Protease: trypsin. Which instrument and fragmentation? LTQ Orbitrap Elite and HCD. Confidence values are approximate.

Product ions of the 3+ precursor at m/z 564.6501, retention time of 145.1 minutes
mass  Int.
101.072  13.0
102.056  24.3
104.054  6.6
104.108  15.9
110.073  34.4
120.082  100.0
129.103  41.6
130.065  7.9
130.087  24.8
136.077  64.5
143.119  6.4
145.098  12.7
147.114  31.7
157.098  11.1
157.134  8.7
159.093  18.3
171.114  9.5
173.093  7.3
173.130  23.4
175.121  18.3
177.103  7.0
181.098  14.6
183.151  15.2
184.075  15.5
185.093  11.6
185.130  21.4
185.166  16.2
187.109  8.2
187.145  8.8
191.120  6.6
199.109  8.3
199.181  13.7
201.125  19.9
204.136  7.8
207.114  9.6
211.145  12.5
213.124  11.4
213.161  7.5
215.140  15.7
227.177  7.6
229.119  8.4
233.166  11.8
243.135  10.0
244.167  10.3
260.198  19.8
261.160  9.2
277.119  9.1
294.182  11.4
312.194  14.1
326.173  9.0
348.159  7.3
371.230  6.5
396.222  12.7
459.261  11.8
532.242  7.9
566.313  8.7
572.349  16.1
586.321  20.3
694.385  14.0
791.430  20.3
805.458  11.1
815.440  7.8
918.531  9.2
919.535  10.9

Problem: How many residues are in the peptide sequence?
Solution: The peptide has 15 residues.

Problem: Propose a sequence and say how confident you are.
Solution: LPTLFIESPSAFEIK (prob. 0.99)

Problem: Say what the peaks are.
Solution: y_1 at 147.11 | y_2 at 260.20 | y_6 at 694.39 | y_7 at 791.43 | y_7^2+ at 396.22 | b_2 at 211.15 | b_3 at 312.19 | b_5 at 572.35 | y_1-H2O at 129.10 | y_1-NH3 at 130.09 | y_3-H2O at 371.23 | b_3-H2O at 294.18 | a_2 at 183.15 | internal AFE at 348.16 | internal PTLF at 459.26 | internal PSAFE at 532.24 | imm. E at 102.06 | imm. F at 120.08

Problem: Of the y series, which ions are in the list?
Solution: y1, y2, y6 and y7.

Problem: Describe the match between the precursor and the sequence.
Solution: theoretical_mz=564.6467; error=+6.1 ppm.

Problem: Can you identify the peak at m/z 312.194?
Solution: The identity of the m/z 312.194 peak is b_3: the first 3 residues (LPT), charge 1+.

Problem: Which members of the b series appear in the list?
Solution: b2, b3 and b5.